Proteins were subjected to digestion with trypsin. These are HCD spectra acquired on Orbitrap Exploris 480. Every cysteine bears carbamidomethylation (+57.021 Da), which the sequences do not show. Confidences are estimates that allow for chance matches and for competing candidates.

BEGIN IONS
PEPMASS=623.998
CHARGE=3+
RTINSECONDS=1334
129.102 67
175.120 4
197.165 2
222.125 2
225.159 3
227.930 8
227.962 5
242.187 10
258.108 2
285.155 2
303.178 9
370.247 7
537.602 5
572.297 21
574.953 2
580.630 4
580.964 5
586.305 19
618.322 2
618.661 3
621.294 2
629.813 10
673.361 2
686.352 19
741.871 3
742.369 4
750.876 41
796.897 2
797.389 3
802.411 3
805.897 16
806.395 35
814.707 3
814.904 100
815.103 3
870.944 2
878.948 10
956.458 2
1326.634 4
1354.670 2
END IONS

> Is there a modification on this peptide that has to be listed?
No modification to report.

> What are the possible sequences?
LKQEIDNARELQEQR
P(correct): 99%
Not ruled out: nothing close

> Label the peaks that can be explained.
ion	m/z
y13++	814.904
y12++	750.876
y13-NH3++	806.395
y9++	572.297
y11++	686.352
y14+++	586.305
y13-H2O++	805.897
y14++	878.948
y10++	629.813
b2	242.187
y2	303.178
b3	370.247
y1	175.120
y12-NH3++	742.369
precursor-NH3+++ iso1	618.661
y12-H2O++	741.871
b2-NH3	225.159
y6	802.411
precursor-NH3+++	618.322
y5	673.361
internal QE	258.108
y10-NH3++	621.294
y11-NH3	1354.670